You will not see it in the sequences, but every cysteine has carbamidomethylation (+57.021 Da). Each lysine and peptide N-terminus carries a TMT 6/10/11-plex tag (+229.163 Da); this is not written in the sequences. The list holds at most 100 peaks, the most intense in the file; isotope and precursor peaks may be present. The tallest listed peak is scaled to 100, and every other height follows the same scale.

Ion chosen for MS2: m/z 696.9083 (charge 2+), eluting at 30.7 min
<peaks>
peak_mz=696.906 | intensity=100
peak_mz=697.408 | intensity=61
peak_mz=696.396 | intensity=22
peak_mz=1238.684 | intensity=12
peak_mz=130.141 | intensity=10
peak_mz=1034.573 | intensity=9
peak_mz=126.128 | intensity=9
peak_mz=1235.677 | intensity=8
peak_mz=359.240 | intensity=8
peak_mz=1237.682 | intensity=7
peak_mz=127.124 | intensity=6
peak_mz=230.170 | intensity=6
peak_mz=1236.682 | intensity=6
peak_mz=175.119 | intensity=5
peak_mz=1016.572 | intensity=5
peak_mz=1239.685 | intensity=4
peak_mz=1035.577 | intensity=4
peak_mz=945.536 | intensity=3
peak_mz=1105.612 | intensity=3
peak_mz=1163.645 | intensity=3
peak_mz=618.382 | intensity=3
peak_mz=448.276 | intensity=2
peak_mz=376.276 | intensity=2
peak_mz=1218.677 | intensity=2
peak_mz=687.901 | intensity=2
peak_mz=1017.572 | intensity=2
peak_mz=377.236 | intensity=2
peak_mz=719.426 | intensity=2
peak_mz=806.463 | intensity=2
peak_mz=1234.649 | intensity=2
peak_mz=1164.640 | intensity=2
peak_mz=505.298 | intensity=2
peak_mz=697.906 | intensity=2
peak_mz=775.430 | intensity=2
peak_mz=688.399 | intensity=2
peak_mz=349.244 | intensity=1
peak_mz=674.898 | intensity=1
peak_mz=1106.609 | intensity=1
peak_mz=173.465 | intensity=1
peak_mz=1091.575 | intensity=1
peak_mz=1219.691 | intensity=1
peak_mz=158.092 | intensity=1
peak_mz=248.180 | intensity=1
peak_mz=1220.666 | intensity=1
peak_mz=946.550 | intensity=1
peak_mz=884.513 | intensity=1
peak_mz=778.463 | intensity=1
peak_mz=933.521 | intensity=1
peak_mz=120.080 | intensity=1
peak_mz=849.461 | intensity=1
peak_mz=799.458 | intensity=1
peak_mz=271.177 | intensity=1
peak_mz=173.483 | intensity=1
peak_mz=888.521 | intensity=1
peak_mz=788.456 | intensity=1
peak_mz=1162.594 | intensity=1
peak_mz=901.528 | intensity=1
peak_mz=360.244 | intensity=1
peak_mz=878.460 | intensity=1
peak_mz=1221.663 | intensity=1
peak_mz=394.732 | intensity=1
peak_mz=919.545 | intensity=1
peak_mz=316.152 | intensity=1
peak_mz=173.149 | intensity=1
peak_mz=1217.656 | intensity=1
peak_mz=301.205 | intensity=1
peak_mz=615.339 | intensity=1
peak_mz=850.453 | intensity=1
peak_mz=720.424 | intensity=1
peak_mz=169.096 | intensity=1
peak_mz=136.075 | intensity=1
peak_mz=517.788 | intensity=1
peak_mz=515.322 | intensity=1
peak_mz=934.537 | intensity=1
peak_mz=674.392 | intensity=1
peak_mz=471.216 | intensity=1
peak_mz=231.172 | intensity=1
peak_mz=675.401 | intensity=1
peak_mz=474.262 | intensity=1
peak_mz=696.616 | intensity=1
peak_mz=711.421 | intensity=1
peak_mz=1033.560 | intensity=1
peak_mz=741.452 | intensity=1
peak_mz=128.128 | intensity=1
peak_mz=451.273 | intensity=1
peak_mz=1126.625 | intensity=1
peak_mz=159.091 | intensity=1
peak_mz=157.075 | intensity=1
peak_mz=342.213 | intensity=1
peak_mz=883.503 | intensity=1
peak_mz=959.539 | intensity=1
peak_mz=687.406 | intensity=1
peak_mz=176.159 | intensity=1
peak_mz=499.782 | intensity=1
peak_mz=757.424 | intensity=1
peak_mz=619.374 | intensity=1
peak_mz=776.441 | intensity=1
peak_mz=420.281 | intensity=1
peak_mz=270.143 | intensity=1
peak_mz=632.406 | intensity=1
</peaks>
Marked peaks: parent^2+ 696.906 | parent^2+ iso1 697.408 | reporter ion 130.141 | b8 1034.573 | reporter ion 126.128 | y3 359.240 | reporter ion 127.124 | whole tag 230.170 | y1 175.119 | y10 1016.572 | b8 iso1 1035.577 | y9 945.536 | b9 1105.612 | b4 618.382 | b2 448.276 | b10 1218.677 | parent-H2O^2+ 687.901 | y10 iso1 1017.572 | b1 377.236 | b5 719.426 | b6 806.463 | b3 505.298 | parent^2+ iso2 697.906 | y7 775.430 | parent-H2O^2+ iso1 688.399 | a1 349.244 | b9 iso1 1106.609 | b10 iso1 1219.691 | y1-NH3 158.092 | a6 778.463 | imm(F) 120.080 | y2-NH3 271.177 | y8 888.521 | b6-H2O 788.456 | b7-H2O 901.528 | y3 iso1 360.244 | b7 919.545 | internal SLD 316.152 | b5 iso1 720.424 | y6 674.392 | whole tag iso1 231.172 | y4 474.262 | reporter ion 128.128 | y3-NH3 342.213 | y10-H2O^2+ 499.782 | y7-H2O 757.424 | a2 420.281
Peptide matches:
1) FAGITSLDALR 99%
Molecular formula: C60[13C]4H106N15[15N]O18; Mass error: +3.2 ppm; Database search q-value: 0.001; Residues the ladder does not order: none

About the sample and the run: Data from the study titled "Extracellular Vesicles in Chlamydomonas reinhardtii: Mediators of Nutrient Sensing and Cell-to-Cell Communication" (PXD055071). The sample originates from Chlamydomonas reinhardtii. Experimental condition: material: extracellular vesicles from culture medium. The digestion used trypsin. MS2 spectra: HCD, acquired on Orbitrap Fusion.